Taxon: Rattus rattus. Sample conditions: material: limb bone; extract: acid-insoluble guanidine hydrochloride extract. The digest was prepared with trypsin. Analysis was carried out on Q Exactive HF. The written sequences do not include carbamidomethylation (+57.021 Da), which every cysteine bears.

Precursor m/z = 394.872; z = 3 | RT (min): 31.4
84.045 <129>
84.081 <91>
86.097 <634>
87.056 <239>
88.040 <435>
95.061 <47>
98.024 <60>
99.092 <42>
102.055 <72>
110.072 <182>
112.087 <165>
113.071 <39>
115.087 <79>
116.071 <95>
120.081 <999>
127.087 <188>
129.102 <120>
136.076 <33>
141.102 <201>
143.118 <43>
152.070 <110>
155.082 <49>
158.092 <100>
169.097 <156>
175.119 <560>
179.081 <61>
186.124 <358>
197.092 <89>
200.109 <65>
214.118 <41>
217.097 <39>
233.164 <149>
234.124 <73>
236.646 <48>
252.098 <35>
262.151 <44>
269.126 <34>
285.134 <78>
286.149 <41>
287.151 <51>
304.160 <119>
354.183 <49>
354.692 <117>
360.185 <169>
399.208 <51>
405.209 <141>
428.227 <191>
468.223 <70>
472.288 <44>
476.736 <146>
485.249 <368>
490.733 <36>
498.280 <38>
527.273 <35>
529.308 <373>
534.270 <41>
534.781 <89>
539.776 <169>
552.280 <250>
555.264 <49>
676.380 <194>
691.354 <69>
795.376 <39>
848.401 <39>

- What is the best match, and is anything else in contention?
  * NVNFRFTER - firm, 99%

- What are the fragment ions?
  y(1) = 175.12, y(2) = 304.16, y(3) = 405.21, y(4) = 552.28, y(5)++ = 354.69, y(6)++ = 428.23, y(7)++ = 485.25, y(8)++ = 534.78, b(2) = 214.12, y(1)-NH3 = 158.09, y(2)-H2O = 286.15, y(4)-H2O = 534.27, y(5)-NH3 = 691.35, y(7)-NH3++ = 476.74, b(2)-NH3 = 197.09, a(1) = 87.06, a(2) = 186.12, imm(E-H2O) = 84.05, imm(E) = 102.06, imm(R-NH3) = 112.09, imm(F) = 120.08

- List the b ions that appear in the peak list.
  b2.

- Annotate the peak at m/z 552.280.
  The ion observed at m/z 552.280 is y(4). It represents the last 4 residues (FTER), charge 1+.

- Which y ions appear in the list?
  y1, y2, y3, y4, y5, y6, y7 and y8.

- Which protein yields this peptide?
  Haptoglobin (Hp, P06866, Rattus norvegicus), residues 228 to 236.